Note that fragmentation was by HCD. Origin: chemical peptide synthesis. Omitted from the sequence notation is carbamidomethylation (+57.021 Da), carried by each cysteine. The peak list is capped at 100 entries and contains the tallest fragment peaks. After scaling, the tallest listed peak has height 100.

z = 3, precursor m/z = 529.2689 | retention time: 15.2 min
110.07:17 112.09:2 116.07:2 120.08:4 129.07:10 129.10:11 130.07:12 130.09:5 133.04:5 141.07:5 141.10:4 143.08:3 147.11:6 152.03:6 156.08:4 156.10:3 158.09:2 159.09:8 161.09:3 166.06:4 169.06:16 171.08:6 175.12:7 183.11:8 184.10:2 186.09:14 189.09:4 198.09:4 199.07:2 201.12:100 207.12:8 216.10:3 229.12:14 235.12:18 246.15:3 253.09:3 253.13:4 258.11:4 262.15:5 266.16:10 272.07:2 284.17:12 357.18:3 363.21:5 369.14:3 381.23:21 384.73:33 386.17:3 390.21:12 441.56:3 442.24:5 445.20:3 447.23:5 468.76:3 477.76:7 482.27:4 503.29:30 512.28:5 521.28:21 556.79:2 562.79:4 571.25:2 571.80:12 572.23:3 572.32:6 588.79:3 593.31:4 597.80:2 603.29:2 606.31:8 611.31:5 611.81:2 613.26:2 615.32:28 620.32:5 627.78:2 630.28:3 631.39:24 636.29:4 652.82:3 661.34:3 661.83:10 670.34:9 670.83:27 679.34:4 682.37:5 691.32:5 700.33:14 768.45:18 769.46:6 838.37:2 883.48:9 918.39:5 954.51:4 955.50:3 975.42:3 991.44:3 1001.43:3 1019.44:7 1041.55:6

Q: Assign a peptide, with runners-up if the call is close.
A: DLQSTSADHKLQSR
Est. probability: 99%

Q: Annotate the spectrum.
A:
* 110.07 = imm. H
* 112.09 = imm. R-NH3
* 158.09 = y1-NH3
* 161.09 = int. ST-CO
* 171.08 = int. ST-H2O
* 175.12 = y1
* 189.09 = int. ST
* 198.09 = int. QS-H2O
* 201.12 = a2
* 216.10 = int. QS
* 229.12 = b2
* 253.09 = int. DH
* 262.15 = y2
* 266.16 = int. HK
* 357.18 = b3
* 384.73 = y6++
* 390.21 = y3
* 442.24 = y7++
* 468.76 = y8-H2O++
* 477.76 = y8++
* 503.29 = y4
* 512.28 = y9-H2O++
* 521.28 = y9++
* 562.79 = y10-H2O++
* 571.80 = y10++
* 606.31 = y11-H2O++
* 615.32 = y11++
* 631.39 = y5
* 670.34 = y12-H2O++
* 670.83 = y12-NH3++
* 679.34 = y12++
* 768.45 = y6
* 883.48 = y7
* 954.51 = y8
* 1041.55 = y9

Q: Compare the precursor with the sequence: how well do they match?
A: The mass error is -0.5 ppm, as the calculated m/z is 529.2691.

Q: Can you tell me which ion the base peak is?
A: m/z 201.12 is identified as a2, representing the first 2 residues (DL), charge 1+, minus CO.

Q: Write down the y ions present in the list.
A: y1, y2, y3, y4, y5, y6, y7, y8, y9, y10, y11 and y12.

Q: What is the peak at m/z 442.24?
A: m/z: 442.24 | Ion: y7++ | Description: the last 7 residues (DHKLQSR), charge 2+